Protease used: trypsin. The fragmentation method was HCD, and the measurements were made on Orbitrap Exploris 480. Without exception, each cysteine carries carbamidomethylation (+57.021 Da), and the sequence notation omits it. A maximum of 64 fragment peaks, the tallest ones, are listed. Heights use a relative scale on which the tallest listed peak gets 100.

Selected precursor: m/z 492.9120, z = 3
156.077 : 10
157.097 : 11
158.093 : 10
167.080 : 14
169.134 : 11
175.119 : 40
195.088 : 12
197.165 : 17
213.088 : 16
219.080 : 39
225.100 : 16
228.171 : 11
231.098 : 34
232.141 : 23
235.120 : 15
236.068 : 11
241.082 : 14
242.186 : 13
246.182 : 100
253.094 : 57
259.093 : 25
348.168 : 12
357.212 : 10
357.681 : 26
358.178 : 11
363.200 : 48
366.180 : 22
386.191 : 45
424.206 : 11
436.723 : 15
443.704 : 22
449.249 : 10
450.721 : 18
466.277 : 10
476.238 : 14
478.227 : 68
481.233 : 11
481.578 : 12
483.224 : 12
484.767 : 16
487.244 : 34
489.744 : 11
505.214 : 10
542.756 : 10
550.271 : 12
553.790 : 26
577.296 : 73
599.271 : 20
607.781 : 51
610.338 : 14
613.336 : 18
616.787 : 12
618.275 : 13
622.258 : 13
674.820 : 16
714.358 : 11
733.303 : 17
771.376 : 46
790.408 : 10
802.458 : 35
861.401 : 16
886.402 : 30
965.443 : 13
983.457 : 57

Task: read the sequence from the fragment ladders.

At charge 3+, a precursor m/z of 492.9120 gives a neutral mass of 1475.714 Da.

For the y series, read from the C-terminus and start from water plus a proton (19.018):
y1 175.119: +156.101 = R
y3 363.200: +188.081 = perhaps G + M, or S + T (order unknown)
y4 478.227: +115.027 = D
y5 577.296: +99.069 = V
y6 714.358: +137.062 = H
y7 771.376: +57.018 = G
y8 886.402: +115.026 = perhaps D
y9 983.457: +97.055 = P
From the last y ion to the whole peptide (MH+): 493.26 = a gap that this step does not resolve

b ladder, read from the N-terminal end, beginning with a proton (1.007):
b2 242.186: +241.179 = perhaps K + L/I (order unknown)
b3 357.212: +115.026 = D

Between the cleavages of b 357.212 and y 983.457, by the precursor mass: 137.06 = H

Reading, N- to C-terminus: (241.179 Da)DHP(115.026 Da)GHVD(188.081 Da)R (unresolved stretches are given as masses).

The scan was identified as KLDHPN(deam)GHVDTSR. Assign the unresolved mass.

KL weighs 241.179, for the gap of 241.179.
N(deam) weighs 115.027, for the gap of 115.026.
TS weighs 188.080, for the gap of 188.081.
The peptide's calculated mass is 1475.712 Da.

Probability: 99%
Assigned peaks:
158.09  y1-17
175.12  y1
195.09  int. GH
213.09  int. PN(deam)
225.10  int. DH-28
235.12  int. HP
242.19  b2
253.09  int. DH
357.21  b3
357.68  y6^2
363.20  y3
366.18  int. LDH
386.19  y7^2
443.70  y8^2
450.72  b8^2
478.23  y4
483.22  y9-18^2
577.30  y5
618.28  y11^2
674.82  y12^2
714.36  y6
771.38  y7
886.40  y8
965.44  y9-18
983.46  y9